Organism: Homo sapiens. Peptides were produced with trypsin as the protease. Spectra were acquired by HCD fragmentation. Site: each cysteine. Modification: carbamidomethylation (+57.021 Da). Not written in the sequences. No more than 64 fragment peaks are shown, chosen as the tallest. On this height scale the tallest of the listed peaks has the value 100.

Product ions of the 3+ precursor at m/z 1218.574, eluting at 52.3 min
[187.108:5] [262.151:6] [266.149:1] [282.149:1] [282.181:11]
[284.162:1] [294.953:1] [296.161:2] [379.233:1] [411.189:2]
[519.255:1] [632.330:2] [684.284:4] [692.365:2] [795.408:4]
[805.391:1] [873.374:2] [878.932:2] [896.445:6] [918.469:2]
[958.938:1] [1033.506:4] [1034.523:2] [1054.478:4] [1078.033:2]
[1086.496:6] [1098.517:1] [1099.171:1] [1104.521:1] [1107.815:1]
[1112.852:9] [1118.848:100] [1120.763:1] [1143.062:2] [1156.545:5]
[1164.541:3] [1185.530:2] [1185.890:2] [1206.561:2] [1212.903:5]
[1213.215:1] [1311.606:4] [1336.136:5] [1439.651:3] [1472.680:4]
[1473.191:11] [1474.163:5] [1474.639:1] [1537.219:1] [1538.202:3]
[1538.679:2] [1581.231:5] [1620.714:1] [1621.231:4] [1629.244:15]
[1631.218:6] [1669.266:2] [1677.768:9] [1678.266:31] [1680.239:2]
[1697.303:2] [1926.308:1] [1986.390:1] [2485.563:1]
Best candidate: VSLPPSEGTDEEEERELFGLQFMHTYIQESR
Match confidence: firm, 99%
Could also be: none
Explained intensity: 74% | Protein: Leucine-rich repeat-containing protein 39 (LRRC39, Q96DD0) | Organism: Homo sapiens | Residues the ladder does not order: V1-S2, P5-S6, G8-D10, R15-L17, G19-L20, Q28-E29, S30-R31
Explained peaks:
[187.108:5] [b2+] [262.151:6] [y2+] [266.149:1] [?] [282.149:1] [?] [282.181:11] [b3-H2O+]
[284.162:1] [?] [294.953:1] [?] [296.161:2] [?] [379.233:1] [b4-H2O+] [411.189:2] [internal PPSE]
[519.255:1] [y4+] [632.330:2] [y5+] [684.284:4] [?] [692.365:2] [b7-H2O+] [795.408:4] [y6+]
[805.391:1] [y13++] [873.374:2] [?] [878.932:2] [y14++] [896.445:6] [y7+] [918.469:2] [?]
[958.938:1] [?] [1033.506:4] [y8+] [1034.523:2] [?] [1054.478:4] [?] [1078.033:2] [y17++]
[1086.496:6] [?] [1098.517:1] [?] [1099.171:1] [?] [1104.521:1] [?] [1107.815:1] [?]
[1112.852:9] [?] [1118.848:100] [y28+++] [1120.763:1] [?] [1143.062:2] [?] [1156.545:5] [y29+++]
[1164.541:3] [y9+] [1185.530:2] [?] [1185.890:2] [?] [1206.561:2] [?] [1212.903:5] [parent-NH3+++]
[1213.215:1] [?] [1311.606:4] [y10+] [1336.136:5] [y21++] [1439.651:3] [y11+] [1472.680:4] [y24++]
[1473.191:11] [y24++ iso1] [1474.163:5] [?] [1474.639:1] [?] [1537.219:1] [y25++] [1538.202:3] [?]
[1538.679:2] [?] [1581.231:5] [?] [1620.714:1] [y27-NH3++] [1621.231:4] [?] [1629.244:15] [y27++]
[1631.218:6] [?] [1669.266:2] [y28-NH3++] [1677.768:9] [y28++] [1678.266:31] [y28++ iso1] [1680.239:2] [?]
[1697.303:2] [?] [1926.308:1] [?] [1986.390:1] [?] [2485.563:1] [?]